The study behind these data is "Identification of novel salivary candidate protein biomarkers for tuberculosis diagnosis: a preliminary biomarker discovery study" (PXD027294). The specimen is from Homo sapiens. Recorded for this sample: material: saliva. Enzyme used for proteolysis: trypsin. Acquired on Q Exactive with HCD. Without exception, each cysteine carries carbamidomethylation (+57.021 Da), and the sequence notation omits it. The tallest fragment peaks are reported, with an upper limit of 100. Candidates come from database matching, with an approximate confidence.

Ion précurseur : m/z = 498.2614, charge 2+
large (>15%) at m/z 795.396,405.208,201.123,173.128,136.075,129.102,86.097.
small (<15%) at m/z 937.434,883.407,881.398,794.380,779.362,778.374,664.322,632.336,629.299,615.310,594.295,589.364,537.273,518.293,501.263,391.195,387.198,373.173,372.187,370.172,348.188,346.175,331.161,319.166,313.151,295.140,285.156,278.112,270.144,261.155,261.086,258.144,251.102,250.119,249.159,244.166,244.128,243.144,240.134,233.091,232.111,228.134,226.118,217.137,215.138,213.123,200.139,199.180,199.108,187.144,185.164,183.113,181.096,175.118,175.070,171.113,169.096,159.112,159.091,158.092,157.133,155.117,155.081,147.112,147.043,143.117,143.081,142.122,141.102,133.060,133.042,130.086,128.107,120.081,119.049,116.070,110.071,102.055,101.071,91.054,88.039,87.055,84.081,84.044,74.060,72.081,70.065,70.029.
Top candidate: SLYNLGSNK (0.99)
PTMs: none
Calculated monoisotopic mass: 994.5084 Da
Intensity explained: 74%
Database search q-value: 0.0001
Protein: Keratin, type II cytoskeletal 2 oral (KRT76, Q01546)
Residues: 57-65
Measured neutral mass: 994.508 Da
Peak annotations:
- 84.081: K-NH3 immonium
- 86.097: L/I immonium
- 87.055: N immonium
- 129.102: y1-H2O
- 130.086: y1-NH3
- 136.075: Y immonium
- 143.117: int LG-CO
- 147.112: y1
- 171.113: int LG
- 173.128: a2
- 183.113: b2-H2O
- 200.139: int NL-CO
- 201.123: b2
- 228.134: int NL
- 240.134: int LGS-H2O
- 243.144: y2-H2O
- 244.128: y2-NH3
- 250.119: int YN-CO
- 258.144: int LGS
- 261.155: y2
- 278.112: int YN
- 285.156: int NLG
- 331.161: y3-NH3
- 346.175: b3-H2O
- 348.188: y3
- 372.187: int NLGS
- 387.198: y4-H2O
- 391.195: int LYN
- 405.208: y4
- 501.263: y5-NH3
- 518.293: y5
- 615.310: y6-NH3
- 632.336: y6
- 778.374: y7-NH3
- 795.396: y7